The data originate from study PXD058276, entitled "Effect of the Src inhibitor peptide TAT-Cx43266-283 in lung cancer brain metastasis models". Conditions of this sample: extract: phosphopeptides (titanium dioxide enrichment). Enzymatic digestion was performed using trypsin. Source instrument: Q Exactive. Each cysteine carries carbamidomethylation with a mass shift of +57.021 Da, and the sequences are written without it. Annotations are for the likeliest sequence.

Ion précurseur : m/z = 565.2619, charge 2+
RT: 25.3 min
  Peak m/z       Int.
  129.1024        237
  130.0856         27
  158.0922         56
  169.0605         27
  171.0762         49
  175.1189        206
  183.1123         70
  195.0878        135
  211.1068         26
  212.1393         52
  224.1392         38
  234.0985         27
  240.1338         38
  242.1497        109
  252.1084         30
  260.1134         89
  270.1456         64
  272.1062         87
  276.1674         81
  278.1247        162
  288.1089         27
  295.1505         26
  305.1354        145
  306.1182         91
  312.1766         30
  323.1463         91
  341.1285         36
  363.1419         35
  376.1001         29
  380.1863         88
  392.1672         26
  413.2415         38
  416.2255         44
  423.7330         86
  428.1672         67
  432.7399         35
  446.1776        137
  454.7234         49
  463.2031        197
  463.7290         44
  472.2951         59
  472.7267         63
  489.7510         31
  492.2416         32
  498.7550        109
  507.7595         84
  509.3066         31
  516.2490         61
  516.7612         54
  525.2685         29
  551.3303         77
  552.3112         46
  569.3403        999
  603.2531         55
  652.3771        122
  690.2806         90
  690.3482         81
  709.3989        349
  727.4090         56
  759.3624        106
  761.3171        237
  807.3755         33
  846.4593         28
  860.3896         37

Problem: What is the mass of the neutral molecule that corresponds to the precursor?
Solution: 1128.509 Da, the result of (m/z minus 1.00728) times 2.

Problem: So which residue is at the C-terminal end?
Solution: Arginine, symbol R.

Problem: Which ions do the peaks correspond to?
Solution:
ion	m/z
y1	175.12
y5	569.34
y7	807.38
b3	323.15
y5-H2O	551.33
y5-NH3	552.31
y5-H2O++	276.17
y6-H3PO4	652.38
y7-H3PO4	709.40
y8-H3PO4	846.46
y8-H3PO4++	423.73
b2-NH3	169.06
b3-H2O	305.14
b3-NH3	306.12
b4-NH3	363.14
b5-H3PO4	463.20
a2	158.09
a3	295.15
HG internal	195.09
NH internal	252.11
HGT[+79.9663] internal	376.10

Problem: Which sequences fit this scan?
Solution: ANHGT[+79.9663]PPLSR (0.98)

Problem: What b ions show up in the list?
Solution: b3.

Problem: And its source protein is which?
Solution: Synaptopodin (Synpo, Q8CC35), residues 65 to 74.